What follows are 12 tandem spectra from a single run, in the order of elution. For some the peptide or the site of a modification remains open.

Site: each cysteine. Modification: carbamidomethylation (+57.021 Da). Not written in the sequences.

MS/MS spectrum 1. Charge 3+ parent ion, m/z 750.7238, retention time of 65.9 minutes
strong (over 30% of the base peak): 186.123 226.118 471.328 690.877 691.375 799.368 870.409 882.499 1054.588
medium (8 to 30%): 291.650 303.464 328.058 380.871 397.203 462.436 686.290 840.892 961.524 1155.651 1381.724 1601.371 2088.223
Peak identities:
* 870.41 = b8
* 799.37 = b7
* 226.12 = internal PQ
* 471.33 = y4
* 882.50 = y7
* 1054.59 = y9
* 691.38 = y12²⁺ iso1
* 690.88 = y12²⁺
* 1155.65 = y10
* 686.29 = b6
First choice: HQYEAGLAPQTTAYTFPVKK
Conf.: fairly high
Elemental formula: C104H156N26O30 | Precursor error: +0.7 ppm | Organism: Bacillus atrophaeus

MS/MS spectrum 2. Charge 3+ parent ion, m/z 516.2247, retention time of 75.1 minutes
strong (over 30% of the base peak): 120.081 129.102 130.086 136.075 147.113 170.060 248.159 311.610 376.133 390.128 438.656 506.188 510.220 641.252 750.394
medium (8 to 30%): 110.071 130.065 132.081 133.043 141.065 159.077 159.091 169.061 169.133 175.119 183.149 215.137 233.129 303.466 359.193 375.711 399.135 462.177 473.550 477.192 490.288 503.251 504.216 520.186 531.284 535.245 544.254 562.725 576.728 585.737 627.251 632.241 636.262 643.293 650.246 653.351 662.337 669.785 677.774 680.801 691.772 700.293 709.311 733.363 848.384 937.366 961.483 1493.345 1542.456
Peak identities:
* 510.22 = precursor-H2O³⁺
* 129.10 = y1-H2O
* 248.16 = y2
* 147.11 = y1
* 130.09 = y1-NH3
* 750.39 = y6
* 136.08 = imm(Y)
* 709.31 = y13²⁺
* 169.06 = b2-H2O
* 680.80 = y12²⁺
* 544.25 = y9²⁺
* 490.29 = y4
* 359.19 = y3-H2O
* 653.35 = y5
* 535.25 = y9-H2O²⁺
* 503.25 = internal PYLE
* 159.08 = a2
First choice: EGGSEGIEPYLETK and a calcium ion in place of two protons (+37.947 Da), position not fixed by the fragments
Conf.: fairly high
Organism: Bacillus atrophaeus

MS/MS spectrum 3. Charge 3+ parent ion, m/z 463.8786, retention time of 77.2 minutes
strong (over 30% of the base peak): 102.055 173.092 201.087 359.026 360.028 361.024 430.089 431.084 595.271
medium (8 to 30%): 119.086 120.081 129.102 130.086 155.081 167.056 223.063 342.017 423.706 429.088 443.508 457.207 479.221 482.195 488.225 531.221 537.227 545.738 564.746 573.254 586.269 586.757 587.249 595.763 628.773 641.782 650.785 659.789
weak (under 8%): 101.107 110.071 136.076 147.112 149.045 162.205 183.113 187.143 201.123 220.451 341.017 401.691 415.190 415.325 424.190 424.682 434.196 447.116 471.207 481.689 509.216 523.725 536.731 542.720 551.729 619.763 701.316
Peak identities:
* 173.09 = a2
* 102.06 = imm(E)
* 595.27 = y10²⁺
* 201.09 = b2
* 586.76 = y10-NH3²⁺
* 586.27 = y10-H2O²⁺
* 650.79 = y11-H2O²⁺
* 479.22 = y8-H2O²⁺
* 129.10 = y1-H2O
* 120.08 = imm(F)
* 659.79 = y11²⁺
* 545.74 = y9²⁺
* 488.23 = y8²⁺
* 130.09 = y1-NH3
* 537.23 = y9-NH3²⁺
* 201.12 = y2-NH3
* 147.11 = y1
* 536.73 = y9-H2O²⁺
* 101.11 = imm(K)
First choice: AEVDETIFQTAK + a calcium ion in place of two protons (+37.947 Da) (site open)
Conf.: very low

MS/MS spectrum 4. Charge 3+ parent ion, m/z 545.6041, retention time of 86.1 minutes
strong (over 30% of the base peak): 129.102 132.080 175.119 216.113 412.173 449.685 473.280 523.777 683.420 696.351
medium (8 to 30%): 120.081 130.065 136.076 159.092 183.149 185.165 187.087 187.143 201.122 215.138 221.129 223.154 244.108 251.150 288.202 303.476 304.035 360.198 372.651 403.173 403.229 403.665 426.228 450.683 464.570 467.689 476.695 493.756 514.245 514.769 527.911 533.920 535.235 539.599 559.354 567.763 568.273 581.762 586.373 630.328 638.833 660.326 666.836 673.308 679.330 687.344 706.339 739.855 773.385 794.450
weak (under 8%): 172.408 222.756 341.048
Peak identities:
* 412.17 = b7²⁺
* 683.42 = y6
* 696.35 = y12²⁺
* 473.28 = y4
* 175.12 = y1
* 216.11 = a2
* 467.69 = b8-H2O²⁺
* 539.60 = precursor-H2O³⁺
* 476.70 = b8²⁺
* 794.45 = y7-H2O
* 586.37 = y5
* 464.57 = y12³⁺
* 581.76 = b10²⁺
* 244.11 = b2
* 687.34 = y12-H2O²⁺
* 403.67 = b7-NH3²⁺
* 403.17 = b7-H2O²⁺
* 159.09 = imm(W)
First choice: GWDNALKEPLAINR, carrying a calcium ion in place of two protons (+37.947 Da) at an undetermined site
Conf.: low

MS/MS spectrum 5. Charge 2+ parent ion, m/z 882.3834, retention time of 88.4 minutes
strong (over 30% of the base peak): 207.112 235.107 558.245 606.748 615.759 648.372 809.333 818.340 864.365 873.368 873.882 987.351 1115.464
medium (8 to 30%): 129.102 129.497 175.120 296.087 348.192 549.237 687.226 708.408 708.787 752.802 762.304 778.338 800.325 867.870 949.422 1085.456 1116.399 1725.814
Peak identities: nothing assigned
First choice: unassigned

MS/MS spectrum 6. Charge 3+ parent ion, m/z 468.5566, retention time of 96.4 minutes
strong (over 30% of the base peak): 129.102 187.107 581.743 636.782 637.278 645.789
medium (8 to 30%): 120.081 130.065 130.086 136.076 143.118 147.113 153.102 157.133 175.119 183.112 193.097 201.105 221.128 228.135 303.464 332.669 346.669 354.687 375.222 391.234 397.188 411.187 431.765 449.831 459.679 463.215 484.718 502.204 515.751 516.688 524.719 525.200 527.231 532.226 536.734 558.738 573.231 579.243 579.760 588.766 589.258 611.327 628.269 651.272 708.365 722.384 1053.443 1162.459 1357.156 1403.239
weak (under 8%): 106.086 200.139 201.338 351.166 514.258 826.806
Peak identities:
* 645.79 = y10²⁺
* 637.28 = y10-NH3²⁺
* 636.78 = y10-H2O²⁺
* 129.10 = y1-H2O
* 136.08 = imm(Y)
* 588.77 = y9²⁺
* 579.76 = y9-H2O²⁺
* 147.11 = y1
* 130.09 = y1-NH3
* 532.23 = y8²⁺
* 228.14 = b2
* 200.14 = a2
First choice: INLAIEEYCLK + a calcium ion in place of two protons (+37.947 Da) (site open)
Conf.: low

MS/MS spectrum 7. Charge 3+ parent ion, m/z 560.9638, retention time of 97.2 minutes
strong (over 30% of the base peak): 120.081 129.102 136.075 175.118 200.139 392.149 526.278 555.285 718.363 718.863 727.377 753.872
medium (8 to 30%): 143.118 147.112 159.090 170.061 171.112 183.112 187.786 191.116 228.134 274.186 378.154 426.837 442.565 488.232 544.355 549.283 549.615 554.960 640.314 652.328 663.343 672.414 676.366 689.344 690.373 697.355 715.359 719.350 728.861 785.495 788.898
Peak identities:
* 727.38 = y12²⁺
* 200.14 = a2
* 555.29 = precursor-NH3³⁺
* 175.12 = y1
* 718.86 = y12-NH3²⁺
* 136.08 = imm(Y)
* 718.36 = y12-H2O²⁺
* 672.41 = y5
* 663.34 = y10²⁺
* 228.13 = b2
* 544.36 = y4
* 143.12 = internal LG-CO
* 785.50 = y6
* 171.11 = internal LG
* 554.96 = precursor-H2O³⁺
First choice: NLGAPYELLQQIKR, carrying a calcium ion in place of two protons (+37.947 Da) at an undetermined site
Conf.: low

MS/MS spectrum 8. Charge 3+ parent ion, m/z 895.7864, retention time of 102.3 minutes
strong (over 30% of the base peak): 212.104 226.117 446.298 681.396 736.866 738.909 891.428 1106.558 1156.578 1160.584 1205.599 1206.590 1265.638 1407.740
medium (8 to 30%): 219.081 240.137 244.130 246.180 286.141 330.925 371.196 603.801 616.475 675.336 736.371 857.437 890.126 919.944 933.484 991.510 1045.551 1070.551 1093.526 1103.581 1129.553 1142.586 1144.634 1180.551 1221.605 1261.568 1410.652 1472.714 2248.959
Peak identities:
* 1156.58 = y21²⁺
* 226.12 = internal TAA-H2O
* 1160.58 = b10
* 891.43 = b7
* 446.30 = y4
* 1180.55 = y11
* 1103.58 = b9
* 1142.59 = b10-H2O
* 933.48 = y9
* 1410.65 = y13
* 1093.53 = y10
* 246.18 = y2
* 244.13 = internal TAA
First choice: NEQKDLYVLGIETSCDETAASIVK selected as M+2
Conf.: fairly high
Elemental formula: C114H187N29O43S | Organism: Bacillus atrophaeus

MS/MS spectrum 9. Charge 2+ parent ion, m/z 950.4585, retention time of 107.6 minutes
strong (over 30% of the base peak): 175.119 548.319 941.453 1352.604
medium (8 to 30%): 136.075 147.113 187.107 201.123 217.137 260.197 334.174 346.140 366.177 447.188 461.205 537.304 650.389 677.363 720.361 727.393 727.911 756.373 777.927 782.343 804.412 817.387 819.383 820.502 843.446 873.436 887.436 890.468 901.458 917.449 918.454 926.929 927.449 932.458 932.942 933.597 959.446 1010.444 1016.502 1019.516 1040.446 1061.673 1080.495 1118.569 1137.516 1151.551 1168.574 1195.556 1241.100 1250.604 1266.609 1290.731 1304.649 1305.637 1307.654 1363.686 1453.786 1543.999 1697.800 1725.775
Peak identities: nothing assigned
First choice: none found

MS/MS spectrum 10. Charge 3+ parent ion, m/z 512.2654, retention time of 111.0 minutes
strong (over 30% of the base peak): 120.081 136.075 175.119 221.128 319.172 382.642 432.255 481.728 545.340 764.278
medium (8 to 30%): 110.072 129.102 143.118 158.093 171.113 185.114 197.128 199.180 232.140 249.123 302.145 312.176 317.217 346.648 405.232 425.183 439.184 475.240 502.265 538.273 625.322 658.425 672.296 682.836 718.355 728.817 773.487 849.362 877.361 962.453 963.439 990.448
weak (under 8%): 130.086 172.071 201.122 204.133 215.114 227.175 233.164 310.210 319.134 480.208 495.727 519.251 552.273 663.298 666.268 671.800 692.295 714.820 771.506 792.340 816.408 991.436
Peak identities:
* 432.26 = y4
* 545.34 = y5
* 319.17 = y3
* 764.28 = b7
* 175.12 = y1
* 877.36 = b8
* 143.12 = a2
* 962.45 = a9
* 658.43 = y6
* 199.18 = internal LI-CO
* 849.36 = a8
* 718.36 = y13²⁺
* 171.11 = b2
* 682.84 = y12²⁺
* 625.32 = y11²⁺
* 990.45 = b9
* 158.09 = y1-NH3
* 232.14 = y2
* 302.15 = y3-NH3
* 227.18 = internal LI
* 771.51 = y7
* 201.12 = internal IS
* 215.11 = y2-NH3
First choice: VADLDPDLIIISGR with a calcium ion in place of two protons (+37.947 Da) (unlocalised)
Conf.: fairly high
Organism: Bacillus atrophaeus

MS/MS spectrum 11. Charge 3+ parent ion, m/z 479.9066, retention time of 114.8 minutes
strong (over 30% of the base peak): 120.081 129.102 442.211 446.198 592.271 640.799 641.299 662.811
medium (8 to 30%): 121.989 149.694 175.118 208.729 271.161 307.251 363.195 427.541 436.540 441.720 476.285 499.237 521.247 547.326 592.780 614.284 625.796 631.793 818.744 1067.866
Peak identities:
* 442.21 = y11³⁺
* 662.81 = y11²⁺
* 521.25 = y9²⁺
* 175.12 = y1
* 614.28 = y10²⁺
* 363.20 = y3
* 476.29 = y4
* 547.33 = y5
First choice: IPWDVLEAISTR with a calcium ion in place of two protons (+37.947 Da); the site is not settled
Conf.: fairly high
Organism: Bacillus atrophaeus

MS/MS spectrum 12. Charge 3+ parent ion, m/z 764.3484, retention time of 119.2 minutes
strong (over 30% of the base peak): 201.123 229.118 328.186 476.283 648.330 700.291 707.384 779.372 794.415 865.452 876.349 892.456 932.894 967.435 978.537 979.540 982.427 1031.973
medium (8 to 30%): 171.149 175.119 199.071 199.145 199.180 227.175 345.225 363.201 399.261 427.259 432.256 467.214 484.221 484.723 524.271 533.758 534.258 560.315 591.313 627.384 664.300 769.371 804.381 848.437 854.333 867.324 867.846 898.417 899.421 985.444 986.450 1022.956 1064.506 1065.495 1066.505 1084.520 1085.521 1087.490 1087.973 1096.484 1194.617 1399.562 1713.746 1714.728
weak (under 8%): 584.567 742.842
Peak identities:
* 229.12 = b2
* 876.35 = y15²⁺
* 328.19 = b3
* 779.37 = y7
* 1031.97 = y18²⁺
* 648.33 = y6
* 201.12 = a2
* 476.28 = y4
* 982.43 = y17²⁺
* 892.46 = y8
* 932.89 = y16²⁺
* 175.12 = y1
* 427.26 = b4
* 1064.51 = y10
* 1096.48 = b9
* 867.85 = y15-NH3²⁺
* 199.15 = internal VV
* 1087.97 = y19-NH3²⁺
* 591.31 = y5
* 1087.49 = y19-H2O²⁺
* 399.26 = a4
* 804.38 = b7
* 363.20 = y3
* 171.15 = internal VV-CO
* 1399.56 = b12
* 1022.96 = y18-H2O²⁺
First choice: VEVVIPEEYMGDIMGDITSR + a potassium ion in place of a proton (+37.956 Da) (site open)
Conf.: fairly high
Organism: Bacillus atrophaeus

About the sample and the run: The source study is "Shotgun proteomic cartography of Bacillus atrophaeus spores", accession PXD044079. The specimen is from Bacillus atrophaeus ATCC 9372. Recorded for this sample: strain: ATCC 9372; material: spores; extract: SDS-PAGE single band, trypsin digest. Digested with trypsin. Data were collected on Q Exactive HF.